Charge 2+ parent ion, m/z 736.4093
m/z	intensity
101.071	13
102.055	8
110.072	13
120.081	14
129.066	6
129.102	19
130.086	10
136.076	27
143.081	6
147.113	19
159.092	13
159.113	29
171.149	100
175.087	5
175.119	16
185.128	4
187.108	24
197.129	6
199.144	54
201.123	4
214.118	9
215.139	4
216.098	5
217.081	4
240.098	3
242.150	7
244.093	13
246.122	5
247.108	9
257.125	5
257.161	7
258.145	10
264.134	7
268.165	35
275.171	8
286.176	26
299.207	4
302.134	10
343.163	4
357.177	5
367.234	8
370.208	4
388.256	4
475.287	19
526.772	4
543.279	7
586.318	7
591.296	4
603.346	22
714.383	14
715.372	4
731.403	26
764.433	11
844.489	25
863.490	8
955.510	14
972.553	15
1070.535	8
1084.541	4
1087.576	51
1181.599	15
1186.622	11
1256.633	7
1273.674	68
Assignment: VVSVDQLQQSLQK
ID confidence: 0.99
Theoretical neutral mass: 1470.8042 Da; Intensity explained: 72%; Cleavages seen: 11 of 12; Species: Danio rerio; Observed mass: 1470.804 Da
Marked peaks: 101.071 immonium Q, 129.102 y1-H2O, 130.086 y1-NH3, 147.113 y1, 159.113 int. VS-CO, 171.149 a2, 187.108 int. VS, 199.144 b2, 201.123 int. SL, 216.098 int. QS, 242.150 int. QL, 244.093 int. DQ, 257.125 int. QQ, 257.161 y2-H2O, 258.145 y2-NH3, 268.165 b3-H2O, 275.171 y2, 286.176 b3, 302.134 int. SVD, 343.163 int. VDQ, 357.177 int. DQL, 367.234 b4-H2O, 370.208 int. QLQ, 388.256 y3, 475.287 y4, 586.318 y5-NH3, 603.346 y5, 714.383 y6-NH3, 731.403 y6, 844.489 y7, 972.553 y8, 1087.576 y9, 1273.674 y11

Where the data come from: Sample origin: Danio rerio. Experimental condition: material: larval heads. The protease used was trypsin. Source instrument: Q Exactive. Fragment m/z values are singly charged equivalents where a charge could be assigned, and as recorded otherwise.